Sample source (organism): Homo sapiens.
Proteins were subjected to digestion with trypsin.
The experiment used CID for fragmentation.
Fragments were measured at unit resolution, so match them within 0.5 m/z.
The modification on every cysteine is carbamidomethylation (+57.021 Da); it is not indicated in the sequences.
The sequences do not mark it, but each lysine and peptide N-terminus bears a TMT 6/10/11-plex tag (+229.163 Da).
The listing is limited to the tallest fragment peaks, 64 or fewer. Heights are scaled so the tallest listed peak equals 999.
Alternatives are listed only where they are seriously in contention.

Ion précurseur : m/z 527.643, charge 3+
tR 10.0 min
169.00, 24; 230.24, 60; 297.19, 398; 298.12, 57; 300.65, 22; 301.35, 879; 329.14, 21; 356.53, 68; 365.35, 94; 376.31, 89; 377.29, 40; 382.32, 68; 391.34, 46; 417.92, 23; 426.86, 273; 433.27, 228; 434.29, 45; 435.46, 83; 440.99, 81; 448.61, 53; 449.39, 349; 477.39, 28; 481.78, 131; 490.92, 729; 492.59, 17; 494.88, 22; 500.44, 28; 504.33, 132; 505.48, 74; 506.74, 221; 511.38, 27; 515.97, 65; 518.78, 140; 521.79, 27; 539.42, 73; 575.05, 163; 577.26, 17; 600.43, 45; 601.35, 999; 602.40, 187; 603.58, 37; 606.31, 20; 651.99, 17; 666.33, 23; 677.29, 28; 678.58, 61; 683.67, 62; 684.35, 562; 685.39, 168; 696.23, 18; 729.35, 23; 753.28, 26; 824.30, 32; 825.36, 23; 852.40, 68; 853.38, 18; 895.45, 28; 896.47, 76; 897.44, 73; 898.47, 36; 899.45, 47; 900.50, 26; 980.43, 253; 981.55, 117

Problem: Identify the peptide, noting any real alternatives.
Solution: {"VGGGPSPAQPAGK": 0.99}

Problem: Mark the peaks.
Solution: y(4) (601.35), y(4)^2 or a(1) (301.35), b(9)^2 (490.92), b(6) (684.35), y(7)^2 (449.39), b(8)^2 (426.86), b(9) (980.43), y(2) (433.27), y(4) 13C (602.40), b(6) 13C (685.39), b(11)^2 (575.05), y(3) (504.33), b(9)-H2O^2 (481.78), b(9) 13C (981.55), y(5)^2 (365.35), y(1) (376.31), b(10)^2 (539.42), b(8) (852.40), b(7)^2 (391.34), y(2) 13C (434.29), y(5) (729.35), b(6)-H2O (666.33), b(1) (329.14), b(8) 13C (853.38)

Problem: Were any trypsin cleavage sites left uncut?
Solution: No, none.

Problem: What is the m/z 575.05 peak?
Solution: m/z 575.05 is due to b(11)^2, that is, the first 11 residues (VGGGPSPAQPA), charge 2+.

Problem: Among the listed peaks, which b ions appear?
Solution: b1, b6, b7, b8, b9, b10 and b11.

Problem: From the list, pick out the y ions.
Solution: y1, y2, y3, y4, y5 and y7.